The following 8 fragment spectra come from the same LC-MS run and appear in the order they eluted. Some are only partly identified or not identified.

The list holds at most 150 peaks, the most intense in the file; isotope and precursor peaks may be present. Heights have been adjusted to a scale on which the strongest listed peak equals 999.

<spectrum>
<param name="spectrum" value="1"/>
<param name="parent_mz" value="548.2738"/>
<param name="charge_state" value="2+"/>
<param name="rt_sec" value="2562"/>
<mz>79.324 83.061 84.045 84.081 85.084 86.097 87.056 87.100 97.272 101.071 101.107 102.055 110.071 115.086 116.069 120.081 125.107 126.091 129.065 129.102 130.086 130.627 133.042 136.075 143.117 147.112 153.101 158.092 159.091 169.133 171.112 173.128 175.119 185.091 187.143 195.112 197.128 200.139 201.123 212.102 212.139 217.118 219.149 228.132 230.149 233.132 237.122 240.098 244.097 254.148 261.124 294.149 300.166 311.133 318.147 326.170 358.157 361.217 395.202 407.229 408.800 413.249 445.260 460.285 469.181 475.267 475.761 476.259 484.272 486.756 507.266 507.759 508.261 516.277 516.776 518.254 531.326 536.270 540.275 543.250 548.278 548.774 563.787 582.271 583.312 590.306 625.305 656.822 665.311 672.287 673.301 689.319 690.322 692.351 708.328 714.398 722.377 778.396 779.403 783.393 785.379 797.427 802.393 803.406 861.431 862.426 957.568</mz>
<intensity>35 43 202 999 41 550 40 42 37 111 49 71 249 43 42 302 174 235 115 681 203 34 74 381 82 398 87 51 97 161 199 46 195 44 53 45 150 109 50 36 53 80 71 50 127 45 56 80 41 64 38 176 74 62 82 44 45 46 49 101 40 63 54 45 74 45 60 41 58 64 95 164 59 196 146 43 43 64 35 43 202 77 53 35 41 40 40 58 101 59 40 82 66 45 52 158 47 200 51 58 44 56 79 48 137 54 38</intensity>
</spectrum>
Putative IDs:
1) K(+58.01)MLEEIM(+15.99)K - tentative
Fragment assignments:
ion	m/z
y1	147.112
y2	294.149
y3	407.229
y4	536.270
y5	665.311
y6	778.396
b2	318.147
b5	689.319
b6	802.393
y1-H2O	129.102
y1-NH3	130.086
y2-CH4SO	230.149
y4-H2O	518.254
y6-CH4SO	714.398
b4-NH3	543.250
b5-NH3	672.287
b6-NH3	785.379
imm E-H2O	84.045
imm K-NH3	84.081
imm L/I	86.097
imm K	101.107
imm E	102.055
imm K-NH3 13C	85.084
imm L/I 13C	87.100
b5 13C	690.322
y6 13C	779.403

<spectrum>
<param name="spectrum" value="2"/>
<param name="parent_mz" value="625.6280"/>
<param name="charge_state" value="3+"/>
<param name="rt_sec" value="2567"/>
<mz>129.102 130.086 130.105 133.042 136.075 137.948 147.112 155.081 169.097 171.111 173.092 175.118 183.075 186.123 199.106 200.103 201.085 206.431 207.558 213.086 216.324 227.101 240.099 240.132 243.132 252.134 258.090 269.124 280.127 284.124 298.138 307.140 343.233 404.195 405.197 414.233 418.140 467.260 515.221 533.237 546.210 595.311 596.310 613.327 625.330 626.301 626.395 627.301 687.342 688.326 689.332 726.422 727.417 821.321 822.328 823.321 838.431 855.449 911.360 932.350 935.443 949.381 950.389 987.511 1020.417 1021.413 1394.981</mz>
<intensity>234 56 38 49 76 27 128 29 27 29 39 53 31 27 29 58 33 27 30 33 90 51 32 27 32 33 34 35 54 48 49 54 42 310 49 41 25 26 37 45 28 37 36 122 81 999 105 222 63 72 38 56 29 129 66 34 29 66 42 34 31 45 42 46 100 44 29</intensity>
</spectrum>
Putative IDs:
1) (+57.02)-EKVAQLEAQC(+57.02)QEPC(+57.02)K - tentative
2) EK(+57.02)VAQLEAQC(+57.02)QEPC(+57.02)K - speculative
Fragment assignments for the leading candidate:
ion	m/z
y1	147.112
y2	307.140
y3	404.195
y4	533.237
y6	821.321
y7	949.381
y8	1020.417
b3	414.233
b5	613.327
b7	855.449
y1-H2O	129.102
y1-NH3	130.086
y4-H2O	515.221
y7-NH3	932.350
b2-NH3	298.138
b3-NH3 2+	199.106
b4-H2O	467.260
b5-H2O	595.311
b7-NH3	838.431
internal VA	171.111
internal EA-CO	173.092
internal EA-H2O	183.075
internal AQ	200.103
internal EA	201.085
internal EP	227.101
internal LE	243.132
internal PC(+57.02)	258.090
internal C(+57.02)QE	418.140
imm C(cam)	133.042
y1-H2O 13C	130.105
y3 13C	405.197
y6 13C	822.328
y7 13C	950.389
y8 13C	1021.413

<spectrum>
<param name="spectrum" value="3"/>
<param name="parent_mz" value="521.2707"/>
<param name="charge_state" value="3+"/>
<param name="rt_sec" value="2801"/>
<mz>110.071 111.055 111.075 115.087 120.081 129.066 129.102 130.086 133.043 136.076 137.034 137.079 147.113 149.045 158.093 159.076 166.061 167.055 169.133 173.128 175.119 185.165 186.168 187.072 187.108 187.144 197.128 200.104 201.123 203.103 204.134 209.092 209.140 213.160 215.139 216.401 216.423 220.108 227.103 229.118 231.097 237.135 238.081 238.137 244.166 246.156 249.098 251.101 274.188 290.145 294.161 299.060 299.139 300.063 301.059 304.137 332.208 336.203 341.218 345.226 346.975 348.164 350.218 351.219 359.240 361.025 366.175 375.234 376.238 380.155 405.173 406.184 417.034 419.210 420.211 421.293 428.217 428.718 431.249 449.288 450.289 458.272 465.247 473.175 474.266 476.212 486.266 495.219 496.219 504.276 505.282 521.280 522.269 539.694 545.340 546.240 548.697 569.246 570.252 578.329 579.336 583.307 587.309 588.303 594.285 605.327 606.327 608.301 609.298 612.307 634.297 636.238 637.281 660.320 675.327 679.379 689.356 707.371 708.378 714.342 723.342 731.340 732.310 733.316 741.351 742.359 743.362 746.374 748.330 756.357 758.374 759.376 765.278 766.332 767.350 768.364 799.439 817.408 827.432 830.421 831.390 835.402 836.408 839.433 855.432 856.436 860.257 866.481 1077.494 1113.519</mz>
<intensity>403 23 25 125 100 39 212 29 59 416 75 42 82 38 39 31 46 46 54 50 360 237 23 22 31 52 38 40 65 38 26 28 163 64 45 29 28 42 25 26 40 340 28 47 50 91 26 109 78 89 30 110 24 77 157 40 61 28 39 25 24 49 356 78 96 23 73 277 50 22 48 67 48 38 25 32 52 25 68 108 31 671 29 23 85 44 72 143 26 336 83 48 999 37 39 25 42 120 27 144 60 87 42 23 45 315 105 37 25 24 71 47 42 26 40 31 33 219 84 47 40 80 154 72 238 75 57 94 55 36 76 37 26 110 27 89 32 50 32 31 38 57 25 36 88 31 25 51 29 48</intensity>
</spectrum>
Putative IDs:
1) LVHVEEPH(+15.99)TETVR - fair
Fragment assignments:
ion	m/z
y1	175.119
y2	274.188
y3	375.234
y4	504.276
y5	605.327
y6	758.374
y7	855.432
y7 2+	428.217
y9	1113.519
y11 2+	675.327
b2	213.160
b3	350.218
b4	449.288
b5	578.329
b6	707.371
b10 2+	594.285
y1-NH3	158.093
y4-H2O	486.266
y5-H2O	587.309
y5-NH3	588.303
y5-H2O 2+	294.161
y6-NH3	741.351
y7-H2O 2+	419.210
b3-H2O	332.208
b6-H2O	689.356
a2	185.165
a4	421.293
a6	679.379
internal VHV	336.203
internal HVE-H2O	348.164
internal HVE	366.175
internal EPH(+15.99)	380.155
internal VHVE	465.247
internal HVEE	495.219
imm H	110.071
imm H 13C	111.075
a2 13C	186.168
b3 13C	351.219
y3 13C	376.238
y7 2+ 13C	428.718
b4 13C	450.289
internal HVEE 13C	496.219
y4 13C	505.282
b5 13C	579.336
y5 13C	606.327
b6 13C	708.378
y6-NH3 13C	742.359
y6-NH3 13C2	743.362
y6 13C	759.376
y7 13C	856.436

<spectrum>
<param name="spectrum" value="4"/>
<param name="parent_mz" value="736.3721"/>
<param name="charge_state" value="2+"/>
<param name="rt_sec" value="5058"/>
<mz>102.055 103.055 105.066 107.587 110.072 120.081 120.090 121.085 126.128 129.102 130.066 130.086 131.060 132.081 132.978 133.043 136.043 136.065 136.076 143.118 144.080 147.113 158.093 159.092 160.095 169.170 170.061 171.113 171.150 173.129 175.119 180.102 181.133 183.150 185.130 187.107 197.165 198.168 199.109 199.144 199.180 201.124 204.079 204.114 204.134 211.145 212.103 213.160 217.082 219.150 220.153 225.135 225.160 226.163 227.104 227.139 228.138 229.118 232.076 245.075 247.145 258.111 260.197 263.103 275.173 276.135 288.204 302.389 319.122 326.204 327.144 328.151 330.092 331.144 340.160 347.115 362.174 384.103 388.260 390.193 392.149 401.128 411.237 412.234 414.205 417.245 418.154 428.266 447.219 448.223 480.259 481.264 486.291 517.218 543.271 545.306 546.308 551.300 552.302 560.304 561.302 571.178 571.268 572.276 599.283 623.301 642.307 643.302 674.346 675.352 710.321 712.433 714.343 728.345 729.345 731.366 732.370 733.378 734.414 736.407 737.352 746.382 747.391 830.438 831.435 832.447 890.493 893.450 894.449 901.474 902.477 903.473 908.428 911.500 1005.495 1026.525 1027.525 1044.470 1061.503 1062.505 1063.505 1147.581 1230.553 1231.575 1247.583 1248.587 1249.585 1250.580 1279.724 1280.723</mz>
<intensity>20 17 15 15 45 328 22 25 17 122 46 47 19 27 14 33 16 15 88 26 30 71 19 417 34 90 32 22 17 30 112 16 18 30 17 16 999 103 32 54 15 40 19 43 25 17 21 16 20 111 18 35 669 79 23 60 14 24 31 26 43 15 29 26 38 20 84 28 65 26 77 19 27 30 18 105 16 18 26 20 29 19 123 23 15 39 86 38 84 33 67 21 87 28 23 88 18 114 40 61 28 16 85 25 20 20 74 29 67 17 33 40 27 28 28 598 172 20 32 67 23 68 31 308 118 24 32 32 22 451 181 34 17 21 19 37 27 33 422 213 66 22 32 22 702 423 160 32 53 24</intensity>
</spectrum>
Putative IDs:
1) (+26.02)-VVWC(+57.02)AVGEQELR - good
Error: +0.5 ppm
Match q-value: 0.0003
Source protein: Lactotransferrin (LTF, P02788)
Fragment assignments:
ion	m/z
y1	175.119
y2	288.204
y3	417.245
y4	545.306
y5	674.346
y6	731.366
y7	830.438
y8	901.474
y9	1061.503
y10	1247.583
b2	225.160
b3	411.237
b4	571.268
b5	642.307
y1-NH3	158.093
y6-NH3	714.343
y9-NH3	1044.470
y10-NH3	1230.553
a2	197.165
a4	543.271
internal AV-CO	143.118
internal AV	171.113
internal C(+57.02)A-CO	204.079
internal C(+57.02)A	232.076
internal EQ	258.111
internal WC(+57.02)-CO	319.122
internal C(+57.02)AV	331.144
internal WC(+57.02)	347.115
internal WC(+57.02)A	418.154
imm E	102.055
imm C(cam)	133.043
imm W	159.092
imm W 13C	160.095
a2 13C	198.168
b2 13C	226.163
y4 13C	546.308
b4 13C	572.276
y5 13C	675.352
y6 13C	732.370
y6 13C2	733.378
y7 13C	831.435
y8 13C	902.477
y8 13C2	903.473
y9 13C	1062.505
y9 13C2	1063.505
y10 13C	1248.587
y10 13C2	1249.585
y10 13C3	1250.580

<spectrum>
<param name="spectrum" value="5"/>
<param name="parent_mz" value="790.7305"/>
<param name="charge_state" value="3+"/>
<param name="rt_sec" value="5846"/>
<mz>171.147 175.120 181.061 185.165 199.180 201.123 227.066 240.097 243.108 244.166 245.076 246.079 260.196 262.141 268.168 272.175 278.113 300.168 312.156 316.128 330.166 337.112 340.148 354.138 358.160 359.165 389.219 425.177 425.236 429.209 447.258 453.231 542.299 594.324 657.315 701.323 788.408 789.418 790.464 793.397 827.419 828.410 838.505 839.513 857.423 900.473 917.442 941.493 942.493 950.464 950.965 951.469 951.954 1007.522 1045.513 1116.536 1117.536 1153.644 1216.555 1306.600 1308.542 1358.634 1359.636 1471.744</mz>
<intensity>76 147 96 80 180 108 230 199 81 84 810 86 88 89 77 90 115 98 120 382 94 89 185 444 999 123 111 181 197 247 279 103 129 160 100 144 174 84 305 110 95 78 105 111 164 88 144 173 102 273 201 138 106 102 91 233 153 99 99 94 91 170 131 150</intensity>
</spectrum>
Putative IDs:
1) EDLIWELLNQAQEH(+57.02)FGKDK - fair
Fragment assignments:
ion	m/z
y2	262.141
y4	447.258
y5	594.324
y6	788.408
y7	917.442
y8	1045.513
y9	1116.536
y11	1358.634
y12	1471.744
y14 2+	857.423
y15 2+	950.464
b2	245.076
b3	358.160
b5	657.315
b2-H2O	227.066
b3-H2O	340.148
b4-H2O	453.231
a3	330.166
internal NQ	243.108
internal IW-CO	272.175
internal IW	300.168
internal WE	316.128
internal LIWE	542.299
b2 13C	246.079
b3 13C	359.165
y6 13C	789.418
y15 2+ 13C	950.965
y15 2+ 13C2	951.469
y9 13C	1117.536
y11 13C	1359.636

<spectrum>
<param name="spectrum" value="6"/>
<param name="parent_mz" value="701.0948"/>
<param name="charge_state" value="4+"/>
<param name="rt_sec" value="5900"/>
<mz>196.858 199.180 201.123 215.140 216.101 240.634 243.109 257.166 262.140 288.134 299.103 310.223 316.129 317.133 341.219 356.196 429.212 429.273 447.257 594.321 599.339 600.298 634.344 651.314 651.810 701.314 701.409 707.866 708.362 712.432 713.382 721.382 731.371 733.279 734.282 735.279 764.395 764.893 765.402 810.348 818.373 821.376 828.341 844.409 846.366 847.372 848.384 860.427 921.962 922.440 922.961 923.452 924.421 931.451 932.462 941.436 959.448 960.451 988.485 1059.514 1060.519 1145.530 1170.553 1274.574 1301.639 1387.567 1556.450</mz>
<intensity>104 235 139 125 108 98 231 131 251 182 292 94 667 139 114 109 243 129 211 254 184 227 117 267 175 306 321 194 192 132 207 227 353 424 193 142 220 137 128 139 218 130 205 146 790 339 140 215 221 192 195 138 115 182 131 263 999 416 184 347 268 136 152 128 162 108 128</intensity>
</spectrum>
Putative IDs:
1) (+27.99)-SMGGKEDLIWELLNQAQEHFGKDK - tentative
2) S(+27.99)MGGKEDLIWELLNQAQEHFGKDK - speculative
Fragment assignments for the leading candidate:
ion	m/z
y2	262.140
y4	447.257
y5	594.321
y7	860.427
y8	988.485
y9	1059.514
y11	1301.639
y11 2+	651.314
y12 2+	707.866
y13 2+	764.395
y15 2+	921.962
b7	733.279
b8	846.366
b9	959.448
b10	1145.530
b11	1274.574
y6-H2O	713.382
y10-NH3	1170.553
b9-H2O	941.436
a8	818.373
a9	931.451
internal NQ	243.109
internal WE-CO	288.134
internal WE	316.129
internal LLN	341.219
internal LNQ	356.196
internal IWE	429.212
internal WE 13C	317.133
y11 2+ 13C	651.810
y12 2+ 13C	708.362
b7 13C	734.282
b7 13C2	735.279
y13 2+ 13C	764.893
b8 13C	847.372
a9 13C	932.462
b9 13C	960.451
y9 13C	1060.519

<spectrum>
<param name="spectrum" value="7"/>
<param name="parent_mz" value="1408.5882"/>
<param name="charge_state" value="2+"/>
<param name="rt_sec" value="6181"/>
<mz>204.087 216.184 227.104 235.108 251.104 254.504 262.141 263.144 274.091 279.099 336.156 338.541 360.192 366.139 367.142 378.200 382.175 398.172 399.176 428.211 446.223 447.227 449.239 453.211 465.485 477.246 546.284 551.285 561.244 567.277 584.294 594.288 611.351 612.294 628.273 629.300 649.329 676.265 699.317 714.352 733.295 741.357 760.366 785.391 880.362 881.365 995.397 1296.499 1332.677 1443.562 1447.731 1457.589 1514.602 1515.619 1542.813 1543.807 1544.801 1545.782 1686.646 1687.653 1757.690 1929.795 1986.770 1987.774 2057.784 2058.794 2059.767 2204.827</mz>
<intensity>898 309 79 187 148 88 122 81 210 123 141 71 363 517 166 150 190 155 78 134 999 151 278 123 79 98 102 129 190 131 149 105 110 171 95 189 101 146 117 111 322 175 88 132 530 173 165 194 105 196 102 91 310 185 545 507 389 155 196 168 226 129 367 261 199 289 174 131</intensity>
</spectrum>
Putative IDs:
1) LTYAYFAGGDAGDAFD(-18.01)GFDFGDDPSDK - fair
2) LTYAYFAGGDAGDAFDGFD(-18.01)FGDDPSDK - speculative
Source protein: Fibrinogen gamma chain (FGG, P02679)
Fragment assignments for the leading candidate:
ion	m/z
y2	262.141
y4	446.223
y5	561.244
y6	676.265
y7	733.295
y8	880.362
y9	995.397
y12	1296.499
y13	1443.562
y14	1514.602
y16	1686.646
y17	1757.690
y20	1986.770
y21	2057.784
y22	2204.827
b3	378.200
b4	449.239
b5	612.294
y4-H2O	428.211
b3-H2O	360.192
b5-H2O	594.288
b6-H2O	741.357
internal YA	235.108
internal TYA	336.156
internal AYF	382.175
internal YAY	398.172
internal AYFA	453.211
internal YAY 13C	399.176
y4 13C	447.227
y8 13C	881.365
y16 13C	1687.653
y20 13C	1987.774
y21 13C	2058.794

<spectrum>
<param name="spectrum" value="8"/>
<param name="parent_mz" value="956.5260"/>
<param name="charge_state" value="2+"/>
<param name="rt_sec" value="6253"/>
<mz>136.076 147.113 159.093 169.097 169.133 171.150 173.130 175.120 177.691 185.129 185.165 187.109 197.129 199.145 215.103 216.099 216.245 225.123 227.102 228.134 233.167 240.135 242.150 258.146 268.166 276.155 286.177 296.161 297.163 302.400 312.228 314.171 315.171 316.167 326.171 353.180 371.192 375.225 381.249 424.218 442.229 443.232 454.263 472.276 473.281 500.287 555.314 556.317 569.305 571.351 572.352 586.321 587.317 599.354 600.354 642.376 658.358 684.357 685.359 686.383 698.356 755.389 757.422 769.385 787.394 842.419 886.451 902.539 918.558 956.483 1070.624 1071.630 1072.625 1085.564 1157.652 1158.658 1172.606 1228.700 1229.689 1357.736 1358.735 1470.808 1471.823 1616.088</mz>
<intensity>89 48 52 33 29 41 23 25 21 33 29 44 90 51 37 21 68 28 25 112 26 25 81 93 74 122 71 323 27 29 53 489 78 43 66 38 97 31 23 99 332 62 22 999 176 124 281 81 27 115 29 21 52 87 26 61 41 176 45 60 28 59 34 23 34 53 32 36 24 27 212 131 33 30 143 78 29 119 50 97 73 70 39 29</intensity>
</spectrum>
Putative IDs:
1) (+27.99)-VSVQLEASPAFLAVPVEK - good
Error: +1.1 ppm
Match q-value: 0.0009
Source protein: Alpha-2-macroglobulin (A2M, P01023)
Fragment assignments:
ion	m/z
y1	147.113
y2	276.155
y3	375.225
y4	472.276
y5	571.351
y6	642.376
y8	902.539
y10	1070.624
y11	1157.652
y12	1228.700
y13	1357.736
y14	1470.808
b2	215.103
b3	314.171
b4	442.229
b5	555.314
b6	684.357
b7	755.389
b8	842.419
y2-H2O	258.146
y4-H2O	454.263
b3-H2O	296.161
b4-H2O	424.218
a2	187.109
a3	286.177
internal PA	169.097
internal VP-CO	169.133
internal LA	185.129
internal VP	197.129
internal VQ	228.134
internal QL	242.150
internal AVP	268.166
internal PAF	316.167
internal PVE	326.171
internal QLE-H2O	353.180
internal QLE	371.192
internal LAVP	381.249
internal PAFLA	500.287
internal PAFLAV	599.354
b3-H2O 13C	297.163
b3 13C	315.171
b4 13C	443.232
y4 13C	473.281
b5 13C	556.317
y5 13C	572.352
internal PAFLAV 13C	600.354
b6 13C	685.359
y10 13C	1071.630
y10 13C2	1072.625
y11 13C	1158.658
y13 13C	1358.735
y14 13C	1471.823

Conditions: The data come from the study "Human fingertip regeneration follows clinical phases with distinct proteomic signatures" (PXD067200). The origin of the sample is Homo sapiens. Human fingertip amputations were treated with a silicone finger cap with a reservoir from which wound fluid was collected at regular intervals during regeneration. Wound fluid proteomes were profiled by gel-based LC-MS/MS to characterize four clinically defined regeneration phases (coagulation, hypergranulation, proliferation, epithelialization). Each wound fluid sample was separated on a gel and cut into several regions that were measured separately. The digest was prepared with trypsin. Spectra were acquired on Q Exactive HF.